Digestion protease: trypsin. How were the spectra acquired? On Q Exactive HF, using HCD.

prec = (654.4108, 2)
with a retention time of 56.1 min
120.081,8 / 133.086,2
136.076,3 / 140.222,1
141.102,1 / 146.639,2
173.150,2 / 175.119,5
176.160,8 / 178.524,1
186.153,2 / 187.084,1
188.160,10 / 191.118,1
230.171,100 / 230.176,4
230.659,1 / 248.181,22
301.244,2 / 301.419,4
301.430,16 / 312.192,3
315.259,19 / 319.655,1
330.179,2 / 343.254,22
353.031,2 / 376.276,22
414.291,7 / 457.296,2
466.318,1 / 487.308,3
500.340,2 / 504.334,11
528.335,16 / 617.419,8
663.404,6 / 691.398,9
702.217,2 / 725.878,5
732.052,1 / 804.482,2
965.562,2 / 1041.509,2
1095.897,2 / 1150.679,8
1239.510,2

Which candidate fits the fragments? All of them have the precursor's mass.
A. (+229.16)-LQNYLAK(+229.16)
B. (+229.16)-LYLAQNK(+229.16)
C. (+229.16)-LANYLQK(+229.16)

C fits best. Count of matched b and y ions: 3 for A, 3 for B and 9 for C.

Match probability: 0.99
Fragment annotation: 376.276 y1; 504.334 y2; 617.419 y3; 965.562 y6; 343.254 b1; 414.291 b2; 528.335 b3; 691.398 b4; 804.482 b5; 487.308 y2-NH3; 315.259 a1; 500.340 a3; 663.404 a4; 136.076 immonium Y; 230.171 tag ion